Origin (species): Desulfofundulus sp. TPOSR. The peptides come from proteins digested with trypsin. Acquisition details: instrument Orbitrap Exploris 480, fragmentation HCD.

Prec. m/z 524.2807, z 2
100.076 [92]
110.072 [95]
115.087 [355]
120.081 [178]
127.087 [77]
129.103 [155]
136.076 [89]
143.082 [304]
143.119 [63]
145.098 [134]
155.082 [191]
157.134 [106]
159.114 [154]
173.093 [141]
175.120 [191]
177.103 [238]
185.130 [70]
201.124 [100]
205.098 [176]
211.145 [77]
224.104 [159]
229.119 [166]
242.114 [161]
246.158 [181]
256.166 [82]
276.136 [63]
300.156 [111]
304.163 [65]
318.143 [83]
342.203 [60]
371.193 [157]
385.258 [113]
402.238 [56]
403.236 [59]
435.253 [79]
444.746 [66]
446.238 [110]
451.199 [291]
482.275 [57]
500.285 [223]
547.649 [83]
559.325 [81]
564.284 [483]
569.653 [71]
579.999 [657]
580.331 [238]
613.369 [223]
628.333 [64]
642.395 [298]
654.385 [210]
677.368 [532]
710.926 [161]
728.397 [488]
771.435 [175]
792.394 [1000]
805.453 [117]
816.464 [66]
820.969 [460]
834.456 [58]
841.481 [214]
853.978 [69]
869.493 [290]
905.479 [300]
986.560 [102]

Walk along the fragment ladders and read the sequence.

The precursor ion at m/z 524.2807 carries charge 2+, so its neutral mass is 1046.547 Da.

y series (read from the C-terminus; start 19.018, water plus a proton):
y1 175.120: +156.102 = R
y2 304.163: +129.043 = E
y3 451.199: +147.036 = M(+15.99)
y4 564.284: +113.085 = L/I
y5 677.368: +113.084 = L/I
y6 792.394: +115.026 = D
y7 905.479: +113.085 = L/I
Delta mass, final y ion to intact peptide (MH+): 142.08 = possibly A + A

Reading the b ions from the N-terminus, with a proton (1.007) as the start:
b2 143.082: +142.075 = possibly A + A
b3 256.166: +113.084 = L/I
b4 371.193: +115.027 = D

From these steps alone: [142.075 Da]LDLLM(ox)ER. Any L could be I.

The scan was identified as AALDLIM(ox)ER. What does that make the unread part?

142.075 = AA (calculated 142.074)
Total: 1046.543 Da calculated, 1046.547 Da from the precursor.

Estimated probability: 0.99
Assigned peaks: 175.120 y1 | 304.163 y2 | 451.199 y3 | 564.284 y4 | 677.368 y5 | 792.394 y6 | 905.479 y7 | 143.082 b2 | 256.166 b3 | 371.193 b4 | 500.285 y4-64 | 613.369 y5-64 | 728.397 y6-64 | 841.481 y7-64 | 115.087 a2 | 300.156 int(ALD) | 342.203 int(LDL)